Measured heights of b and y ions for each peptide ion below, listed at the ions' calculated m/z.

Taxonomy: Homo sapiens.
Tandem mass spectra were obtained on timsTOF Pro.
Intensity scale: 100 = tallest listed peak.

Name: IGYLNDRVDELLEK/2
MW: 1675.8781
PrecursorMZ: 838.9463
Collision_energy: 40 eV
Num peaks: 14
276.1554 74 y2
389.2395 61 y3
502.3235 79 y4
631.3661 83 y5
676.3301 79 b6
746.3931 30 y6
832.4312 16 b7
1001.5626 31 y8
1046.5265 100 b9
1175.5691 43 b10
1230.6324 17 y10
1288.6532 51 b11
1401.7373 76 b12
1530.7799 19 b13

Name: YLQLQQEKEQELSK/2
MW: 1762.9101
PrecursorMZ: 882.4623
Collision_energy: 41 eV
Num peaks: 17
234.1448 53 y2
277.1547 34 b2
347.2289 84 y3
405.2133 100 b3
476.2715 43 y4
518.2973 51 b4
604.3301 76 y5
646.3559 50 b5
733.3727 48 y6
774.4145 79 b6
861.4677 24 y7
990.5102 28 y8
1118.5688 60 y9
1160.5946 62 b9
1246.6273 29 y10
1359.7114 27 y11
1487.7700 26 y12

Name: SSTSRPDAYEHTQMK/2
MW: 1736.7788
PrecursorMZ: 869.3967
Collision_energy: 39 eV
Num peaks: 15
406.2119 78 y3
507.2596 56 y4
519.2521 12 b5
616.3049 100 b6
644.3185 21 y5
731.3318 68 b7
773.3610 21 y6
802.3690 82 b8
936.4244 53 y7
965.4323 23 b9
1007.4615 11 y8
1094.4749 66 b10
1219.5413 32 y10
1231.5338 81 b11
1332.5815 52 b12